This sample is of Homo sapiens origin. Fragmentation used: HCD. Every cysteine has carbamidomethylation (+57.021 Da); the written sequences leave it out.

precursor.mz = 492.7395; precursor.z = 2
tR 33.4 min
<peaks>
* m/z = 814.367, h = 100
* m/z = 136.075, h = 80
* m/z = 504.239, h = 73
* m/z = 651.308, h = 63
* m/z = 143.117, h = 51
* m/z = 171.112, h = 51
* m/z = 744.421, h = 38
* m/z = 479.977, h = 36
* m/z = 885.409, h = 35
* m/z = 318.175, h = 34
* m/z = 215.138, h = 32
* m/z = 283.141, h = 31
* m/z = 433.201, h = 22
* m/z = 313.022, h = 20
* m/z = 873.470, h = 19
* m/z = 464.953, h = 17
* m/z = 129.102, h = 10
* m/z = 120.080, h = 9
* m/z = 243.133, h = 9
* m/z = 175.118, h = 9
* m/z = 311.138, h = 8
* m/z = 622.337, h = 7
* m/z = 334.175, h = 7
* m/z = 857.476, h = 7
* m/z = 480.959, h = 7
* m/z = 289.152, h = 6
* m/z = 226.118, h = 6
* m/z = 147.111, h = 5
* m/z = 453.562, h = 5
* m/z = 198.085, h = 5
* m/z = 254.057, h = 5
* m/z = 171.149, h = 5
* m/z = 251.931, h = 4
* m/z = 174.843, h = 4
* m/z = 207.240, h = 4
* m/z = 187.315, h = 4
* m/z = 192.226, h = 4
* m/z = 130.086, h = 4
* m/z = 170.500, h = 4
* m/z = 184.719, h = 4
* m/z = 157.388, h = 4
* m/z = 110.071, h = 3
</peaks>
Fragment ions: 147.111 = y1, 318.175 = y3, 433.201 = y4, 504.239 = y5, 651.308 = y6, 814.367 = y7, 885.409 = y8, 171.112 = b2, 334.175 = b3, 129.102 = y1-H2O, 130.086 = y1-NH3, 143.117 = a2, 283.141 = internal YF-CO, 311.138 = internal YF, 120.080 = F immonium, 136.075 = Y immonium
Peptide matches:
  VAYFADGNK, probability 0.99
Intensity explained: 69%; Bond coverage: 7 of 8; Source protein: BBSome complex member BBS5 (BBS5, Q8N3I7); Species: Homo sapiens; Precursor neutral mass: 983.464 Da; Order taken from the database: G7-N8